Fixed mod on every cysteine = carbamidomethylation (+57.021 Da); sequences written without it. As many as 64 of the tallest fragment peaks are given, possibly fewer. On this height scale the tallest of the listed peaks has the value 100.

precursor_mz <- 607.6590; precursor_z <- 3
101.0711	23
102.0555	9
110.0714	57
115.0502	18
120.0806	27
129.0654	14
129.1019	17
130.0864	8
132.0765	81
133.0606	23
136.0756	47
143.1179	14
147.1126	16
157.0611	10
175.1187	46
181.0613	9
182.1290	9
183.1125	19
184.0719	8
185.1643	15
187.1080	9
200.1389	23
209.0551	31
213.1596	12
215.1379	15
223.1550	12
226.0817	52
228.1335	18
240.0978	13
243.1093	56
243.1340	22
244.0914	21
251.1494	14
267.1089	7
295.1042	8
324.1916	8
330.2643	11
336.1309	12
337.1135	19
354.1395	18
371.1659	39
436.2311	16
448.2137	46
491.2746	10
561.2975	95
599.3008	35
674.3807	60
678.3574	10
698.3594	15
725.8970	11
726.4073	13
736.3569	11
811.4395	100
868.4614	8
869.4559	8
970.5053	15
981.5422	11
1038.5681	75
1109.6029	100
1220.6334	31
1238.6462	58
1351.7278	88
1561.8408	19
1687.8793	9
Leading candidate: NQQVLEAGGLHIIGSER (high, 99%)
Chemical formula: C77H129N25O26
Theoretical neutral mass: 1819.9541 Da
Matched intensity: 67%
Cleavages seen: 12 of 16
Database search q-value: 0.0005
Observed mass: 1819.955 Da
Stretches of unproven order: N1-Q2, G9-L10, G14-E16
Fragment matches:
101.0711	23 = Q immonium
102.0555	9 = E immonium
110.0714	57 = H immonium
115.0502	18 = internal GG
120.0806	27 = ?
129.0654	14 = internal AG
129.1019	17 = ?
130.0864	8 = ?
132.0765	81 = ?
133.0606	23 = ?
136.0756	47 = ?
143.1179	14 = ?
147.1126	16 = ?
157.0611	10 = ?
175.1187	46 = y1
181.0613	9 = ?
182.1290	9 = ?
183.1125	19 = ?
184.0719	8 = ?
185.1643	15 = internal VL-CO
187.1080	9 = ?
200.1389	23 = internal QV-CO
209.0551	31 = ?
213.1596	12 = internal VL
215.1379	15 = internal LE-CO
223.1550	12 = internal LH-CO
226.0817	52 = b2-NH3
228.1335	18 = internal QV
240.0978	13 = ?
243.1093	56 = b2
243.1340	22 = internal LE
244.0914	21 = ?
251.1494	14 = internal LH
267.1089	7 = ?
295.1042	8 = ?
324.1916	8 = ?
330.2643	11 = ?
336.1309	12 = ?
337.1135	19 = ?
354.1395	18 = b3-NH3
371.1659	39 = b3
436.2311	16 = ?
448.2137	46 = y4
491.2746	10 = y9++
561.2975	95 = y5
599.3008	35 = ?
674.3807	60 = y6
678.3574	10 = ?
698.3594	15 = ?
725.8970	11 = y14++
726.4073	13 = ?
736.3569	11 = ?
811.4395	100 = y7
868.4614	8 = ?
869.4559	8 = ?
970.5053	15 = ?
981.5422	11 = y9
1038.5681	75 = y10
1109.6029	100 = y11
1220.6334	31 = y12-H2O
1238.6462	58 = y12
1351.7278	88 = y13
1561.8408	19 = y15-NH3
1687.8793	9 = ?

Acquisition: Enzymatic digestion was performed using trypsin. Measurements were performed with Q Exactive as the instrument. Note that fragments of known charge are reported as if singly charged.